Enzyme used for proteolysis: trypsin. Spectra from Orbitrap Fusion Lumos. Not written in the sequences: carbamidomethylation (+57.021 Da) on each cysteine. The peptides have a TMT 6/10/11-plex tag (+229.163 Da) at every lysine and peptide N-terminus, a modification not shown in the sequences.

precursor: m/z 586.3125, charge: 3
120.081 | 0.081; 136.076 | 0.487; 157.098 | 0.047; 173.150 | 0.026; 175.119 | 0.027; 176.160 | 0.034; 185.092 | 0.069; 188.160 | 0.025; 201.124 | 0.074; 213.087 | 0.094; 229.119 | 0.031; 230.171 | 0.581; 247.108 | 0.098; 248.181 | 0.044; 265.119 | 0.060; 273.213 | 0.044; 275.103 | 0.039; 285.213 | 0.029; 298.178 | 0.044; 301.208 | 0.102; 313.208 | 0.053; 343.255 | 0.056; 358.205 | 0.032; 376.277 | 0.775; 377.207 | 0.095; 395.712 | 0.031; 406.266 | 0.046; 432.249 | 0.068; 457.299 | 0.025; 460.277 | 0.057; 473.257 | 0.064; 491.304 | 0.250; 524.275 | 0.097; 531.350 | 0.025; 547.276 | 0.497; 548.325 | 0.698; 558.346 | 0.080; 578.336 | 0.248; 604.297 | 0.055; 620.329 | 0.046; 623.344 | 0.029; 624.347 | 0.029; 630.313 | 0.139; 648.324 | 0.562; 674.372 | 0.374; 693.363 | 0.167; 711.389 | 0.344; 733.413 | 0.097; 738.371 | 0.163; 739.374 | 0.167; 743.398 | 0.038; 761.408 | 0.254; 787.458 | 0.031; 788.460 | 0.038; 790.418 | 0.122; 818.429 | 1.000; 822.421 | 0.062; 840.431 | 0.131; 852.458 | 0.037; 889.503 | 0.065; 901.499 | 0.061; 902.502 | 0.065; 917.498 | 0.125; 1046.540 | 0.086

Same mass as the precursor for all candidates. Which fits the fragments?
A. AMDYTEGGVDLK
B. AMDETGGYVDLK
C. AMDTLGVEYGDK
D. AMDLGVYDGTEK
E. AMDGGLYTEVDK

Option C. Number of matched b and y ions: 4 for A, 4 for B, 13 for C, 4 for D and 6 for E.

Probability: 99%
Peak identities: 818.43 is b6, 376.28 is y1, 548.33 is y3, 230.17 is whole tag, 648.32 is b4, 547.28 is b3, 136.08 is imm. Y, 711.39 is y4, 761.41 is b5, 491.30 is y2, 630.31 is b4-H2O, 840.43 is y5, 917.50 is b7, 301.21 is b1, 733.41 is a5, 1046.54 is b8, 201.12 is internal VE-CO, 432.25 is b2, 889.50 is a7, 822.42 is y5-H2O, 157.10 is internal GV, 620.33 is a4, 273.21 is a1, 743.40 is b5-H2O, 229.12 is internal VE
Apparently also in the isolation window: M(+15.99)FVDLNPDSDK/3 at m/z 585.64, with 524.28 is b2, 578.34 is y3, 623.34 is b3, 693.36 is y4, 738.37 is b4, 790.42 is y5